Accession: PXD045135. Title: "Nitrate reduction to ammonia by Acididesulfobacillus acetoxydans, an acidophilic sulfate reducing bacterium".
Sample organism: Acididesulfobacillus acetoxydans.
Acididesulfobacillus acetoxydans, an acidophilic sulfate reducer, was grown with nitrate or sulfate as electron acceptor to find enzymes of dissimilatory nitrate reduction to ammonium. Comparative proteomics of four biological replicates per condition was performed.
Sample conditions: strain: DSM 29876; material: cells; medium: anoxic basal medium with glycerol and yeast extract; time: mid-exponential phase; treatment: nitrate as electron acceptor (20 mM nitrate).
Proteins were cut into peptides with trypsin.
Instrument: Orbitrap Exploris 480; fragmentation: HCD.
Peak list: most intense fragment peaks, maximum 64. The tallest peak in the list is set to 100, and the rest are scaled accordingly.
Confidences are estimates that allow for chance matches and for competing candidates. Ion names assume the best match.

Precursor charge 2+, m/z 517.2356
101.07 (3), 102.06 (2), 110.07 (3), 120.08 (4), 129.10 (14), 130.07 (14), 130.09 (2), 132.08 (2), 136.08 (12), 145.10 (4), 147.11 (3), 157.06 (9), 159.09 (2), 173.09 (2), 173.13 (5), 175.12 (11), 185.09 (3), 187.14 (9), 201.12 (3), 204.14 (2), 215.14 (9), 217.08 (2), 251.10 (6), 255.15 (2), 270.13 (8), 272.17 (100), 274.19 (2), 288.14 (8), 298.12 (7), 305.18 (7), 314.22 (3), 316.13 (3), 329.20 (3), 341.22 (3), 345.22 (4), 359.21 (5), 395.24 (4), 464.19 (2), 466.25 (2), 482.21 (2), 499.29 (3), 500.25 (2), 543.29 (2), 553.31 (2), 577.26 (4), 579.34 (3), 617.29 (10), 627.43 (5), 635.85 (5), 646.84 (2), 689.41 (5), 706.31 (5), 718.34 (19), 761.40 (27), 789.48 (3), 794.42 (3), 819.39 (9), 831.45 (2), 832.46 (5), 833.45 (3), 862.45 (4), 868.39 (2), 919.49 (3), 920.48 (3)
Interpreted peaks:
y1 175.12
y2 272.17
y5 617.29
y6 718.34
b2 316.13
y2-NH3 255.15
b2-H2O 298.12
a1 102.06
a2 288.14
imm. W 159.09
What it could be:
#1 EWTTEDPR - highly likely
Calculated mass: 1032.4512 Da
Backbone bonds with an ion: 4 of 7
From protein: Glucokinase (DEACI_0420, A0A8S0WLI4)
Location: 58-65